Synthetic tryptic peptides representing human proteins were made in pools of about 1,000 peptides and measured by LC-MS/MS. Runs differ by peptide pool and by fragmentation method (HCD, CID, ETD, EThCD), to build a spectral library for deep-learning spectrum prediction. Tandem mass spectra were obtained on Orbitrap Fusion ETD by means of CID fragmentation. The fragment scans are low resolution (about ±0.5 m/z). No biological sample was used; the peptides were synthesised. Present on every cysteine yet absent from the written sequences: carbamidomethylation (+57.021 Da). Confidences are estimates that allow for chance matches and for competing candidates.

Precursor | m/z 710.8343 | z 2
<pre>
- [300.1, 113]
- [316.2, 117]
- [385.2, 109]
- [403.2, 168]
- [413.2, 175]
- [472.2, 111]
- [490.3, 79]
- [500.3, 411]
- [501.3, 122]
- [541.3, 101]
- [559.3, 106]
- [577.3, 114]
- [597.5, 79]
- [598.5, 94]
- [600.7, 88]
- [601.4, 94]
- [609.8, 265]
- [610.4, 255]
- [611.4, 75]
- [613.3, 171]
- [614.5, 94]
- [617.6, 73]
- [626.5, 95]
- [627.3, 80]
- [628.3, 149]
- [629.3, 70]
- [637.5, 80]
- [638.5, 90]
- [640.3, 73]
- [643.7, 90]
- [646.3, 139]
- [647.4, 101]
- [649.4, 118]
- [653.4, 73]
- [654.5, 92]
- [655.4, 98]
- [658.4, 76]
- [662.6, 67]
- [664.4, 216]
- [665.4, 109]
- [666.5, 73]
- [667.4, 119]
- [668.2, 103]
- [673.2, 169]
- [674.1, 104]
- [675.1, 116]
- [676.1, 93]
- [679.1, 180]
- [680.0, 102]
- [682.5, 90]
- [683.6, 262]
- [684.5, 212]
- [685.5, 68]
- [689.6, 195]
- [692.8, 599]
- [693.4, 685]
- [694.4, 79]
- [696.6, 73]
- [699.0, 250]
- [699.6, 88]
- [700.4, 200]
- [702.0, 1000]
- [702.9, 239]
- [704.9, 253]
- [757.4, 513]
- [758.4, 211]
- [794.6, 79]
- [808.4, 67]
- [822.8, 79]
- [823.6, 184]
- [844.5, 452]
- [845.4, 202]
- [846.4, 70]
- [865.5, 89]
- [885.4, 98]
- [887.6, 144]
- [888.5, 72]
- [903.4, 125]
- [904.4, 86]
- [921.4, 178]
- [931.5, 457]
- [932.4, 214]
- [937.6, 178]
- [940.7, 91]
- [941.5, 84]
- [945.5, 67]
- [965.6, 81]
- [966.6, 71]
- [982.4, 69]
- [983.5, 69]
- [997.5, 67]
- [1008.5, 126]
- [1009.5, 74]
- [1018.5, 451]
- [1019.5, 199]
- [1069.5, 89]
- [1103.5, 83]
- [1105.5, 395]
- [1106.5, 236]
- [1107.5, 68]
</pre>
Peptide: SDLSSSSGSLSLSHG
Certainty: 99%
Chemical formula: C56H93N17O26
Monoisotopic mass: 1419.6478 Da
Precursor error: +4.4 ppm
Matched intensity: 48%
Bond coverage: 12 of 14
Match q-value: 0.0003
Cleavage: one end was not made by the enzyme
Fragment assignments:
300.1  y(3) +SHG
413.2  y(4) +L
500.3  y(5) +S
613.3  y(6) +L
700.4  y(7) +S
757.4  y(8) +G
844.5  y(9) +S
931.5  y(10) +S
1018.5  y(11) +S
1105.5  y(12) +S
609.8  y(13) 2+ +L
667.4  y(14) 2+ +D
316.2  b(3) +SDL
403.2  b(4) +S
490.3  b(5) +S
577.3  b(6) +S
664.4  b(7) +S
808.4  b(9) +GS
921.4  b(10) +L
1008.5  b(11) +S
385.2  b(4)-H2O
472.2  b(5)-H2O
559.3  b(6)-H2O
646.3  b(7)-H2O
702.0  precursor-H2O 2+
501.3  y(5) isotope
665.4  b(7) isotope
758.4  y(8) isotope
845.4  y(9) isotope
932.4  y(10) isotope
1009.5  b(11) isotope
1019.5  y(11) isotope
1106.5  y(12) isotope